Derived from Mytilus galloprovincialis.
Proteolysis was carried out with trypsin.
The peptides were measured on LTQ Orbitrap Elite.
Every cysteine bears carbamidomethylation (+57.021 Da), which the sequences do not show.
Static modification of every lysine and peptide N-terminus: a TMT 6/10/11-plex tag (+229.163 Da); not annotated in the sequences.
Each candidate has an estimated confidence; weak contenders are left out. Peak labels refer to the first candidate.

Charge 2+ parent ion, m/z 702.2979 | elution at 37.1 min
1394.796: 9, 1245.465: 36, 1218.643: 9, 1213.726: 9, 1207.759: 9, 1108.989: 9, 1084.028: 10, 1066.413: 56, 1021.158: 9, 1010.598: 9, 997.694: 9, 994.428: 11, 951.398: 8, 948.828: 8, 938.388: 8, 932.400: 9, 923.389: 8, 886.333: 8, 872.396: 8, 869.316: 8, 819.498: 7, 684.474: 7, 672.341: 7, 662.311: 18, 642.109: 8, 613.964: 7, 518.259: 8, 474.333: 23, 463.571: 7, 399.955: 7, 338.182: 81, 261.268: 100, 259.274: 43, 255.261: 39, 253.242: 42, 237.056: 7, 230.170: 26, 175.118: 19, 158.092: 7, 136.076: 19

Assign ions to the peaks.
175.118: y1 +R
338.182: y2 +Y
886.333: y7
518.259: b3 +GAC
662.311: b5 +SG
1066.413: b8 +CED
158.092: y1-NH3
869.316: y7-NH3
136.076: imm Y
230.170: intact tag

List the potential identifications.
GACSGCEDYR
Confidence in the match: 99%